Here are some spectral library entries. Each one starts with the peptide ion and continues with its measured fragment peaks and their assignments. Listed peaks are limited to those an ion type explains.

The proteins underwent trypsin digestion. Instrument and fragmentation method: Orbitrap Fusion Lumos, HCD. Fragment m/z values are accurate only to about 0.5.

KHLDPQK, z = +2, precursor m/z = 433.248
249.1: 7 [b2-NH3]
258.2: 8 [y2-NH3]
266.1: 10 [b2]
275.2: 4 [y2]
351.4: 5 [a3]
354.3: 6 [y3-H2O]
361.3: 5 [b3-H2O]
362.2: 6 [b3-NH3]
369.2: 34 [y6^2]
372.3: 100 [y3]
373.3: 20 [y3 isotope]
379.2: 8 [b3]
424.6: 15 [prec-H2O^2]
476.3: 6 [b4-H2O]
487.2: 12 [y4]
494.3: 40 [b4]
495.3: 13 [b4 isotope]
591.4: 9 [b5]
600.4: 24 [y5]
601.4: 9 [y5 isotope]
719.4: 10 [b6]
737.5: 37 [y6]
738.4: 15 [y6 isotope]
Match confidence: 99%

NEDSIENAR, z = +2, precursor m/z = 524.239
175.1: 5 [y1]
216.1: 25 [a2]
226.1: 12 [b2-H2O]
244.1: 20 [b2]
246.2: 5 [y2]
342.2: 5 [b3-NH3]
359.1: 7 [b3]
360.3: 16 [y3]
361.2: 2 [y3 isotope]
428.2: 5 [b4-H2O]
429.2: 6 [b4-NH3]
446.2: 3 [b4]
471.2: 6 [y4-H2O]
472.4: 9 [y4-NH3]
489.3: 48 [y4]
490.3: 11 [y4 isotope]
602.4: 22 [y5]
603.4: 7 [y5 isotope]
689.4: 53 [y6]
690.4: 19 [y6 isotope]
786.5: 8 [y7-H2O]
804.5: 100 [y7]
805.4: 42 [y7 isotope]
915.5: 4 [y8-H2O]
933.5: 8 [y8]
934.5: 4 [y8 isotope]
Match confidence: 99%

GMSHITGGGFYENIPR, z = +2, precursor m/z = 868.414
255.2: 4 [y2-NH3]
272.2: 10 [y2]
385.2: 23 [y3 or a4]
395.2: 12 [b4-H2O]
396.3: 4 [b4-H2O isotope]
413.2: 33 [b4]
414.2: 6 [b4 isotope]
482.3: 3 [y4-NH3]
498.3: 20 [a5 or y8^2]
499.3: 13 [y4]
500.4: 4 [y4 isotope]
526.3: 17 [b5]
527.3: 6 [b5 isotope]
609.4: 3 [b6-H2O]
627.4: 6 [b6]
684.4: 3 [b7]
731.2: 9 [y13^2]
791.5: 5 [y6]
938.4: 4 [y7]
995.5: 5 [y8]
996.6: 4 [y8 isotope]
1052.6: 11 [y9]
1053.6: 7 [y9 isotope]
1109.6: 40 [y10]
1110.6: 25 [y10 isotope]
1192.6: 4 [y11-H2O]
1193.6: 4 [y11-NH3]
1209.6: 6 [a12]
1210.7: 100 [y11]
1211.6: 77 [y11 isotope]
1306.7: 3 [y12-NH3]
1323.7: 37 [y12]
1324.7: 27 [y12 isotope]
1460.8: 3 [y13]
Match confidence: 99%

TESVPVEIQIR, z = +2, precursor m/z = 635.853
175.1: 3 [y1]
203.2: 11 [a2]
231.1: 18 [b2]
300.2: 25 [b3-H2O]
318.2: 13 [b3]
389.2: 3 [a4]
416.3: 2 [y3]
427.9: 15 [y7^2]
529.4: 4 [y4]
658.4: 6 [y5]
757.4: 5 [y6]
854.6: 100 [y7]
953.7: 4 [y8]
954.7: 2 [y8 isotope]
1040.7: 17 [y9]
1041.7: 11 [y9 isotope]
Match confidence: 99%

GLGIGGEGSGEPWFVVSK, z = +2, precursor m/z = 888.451
171.1: 16 [b2]
228.2: 51 [b3]
234.1: 33 [y2]
313.3: 33 [a4]
333.2: 35 [y3]
370.3: 20 [a5]
427.3: 9 [a6]
432.3: 29 [y4]
556.3: 19 [a7]
559.3: 11 [y10-H2O^2]
566.3: 13 [b7-H2O]
579.4: 33 [y5]
580.3: 9 [y5 isotope]
709.6: 7 [y14-H2O^2]
862.5: 100 [y7]
863.5: 41 [y7 isotope]
879.6: 10 [prec-H2O^2]
896.5: 9 [b11-H2O]
914.4: 8 [b11]
991.6: 9 [y8]
1048.7: 25 [y9]
1049.6: 13 [y9 isotope]
1135.7: 15 [y10]
1136.7: 9 [y10 isotope]
1174.6: 7 [y11-H2O]
1192.6: 61 [y11]
1193.7: 32 [y11 isotope]
1321.7: 14 [y12]
1322.7: 10 [y12 isotope]
1378.7: 28 [y13]
1379.7: 14 [y13 isotope]
1435.7: 100 [y14]
1436.7: 60 [y14 isotope]
Match confidence: 99%

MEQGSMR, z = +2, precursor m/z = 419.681
175.1: 17 [y1]
233.1: 41 [a2]
261.1: 23 [b2]
280.7: 13 [y5-H2O^2]
306.2: 8 [y2]
375.2: 4 [y3-H2O]
376.2: 4 [y3-NH3]
389.2: 3 [b3]
393.2: 7 [y3]
433.3: 4 [y4-NH3]
450.3: 60 [y4]
451.3: 11 [y4 isotope]
560.4: 14 [y5-H2O]
561.3: 34 [y5-NH3]
562.2: 8 [y5-NH3 isotope]
578.3: 100 [y5]
579.3: 34 [y5 isotope]
689.3: 14 [y6-H2O]
707.4: 71 [y6]
708.4: 23 [y6 isotope]
Match confidence: 99%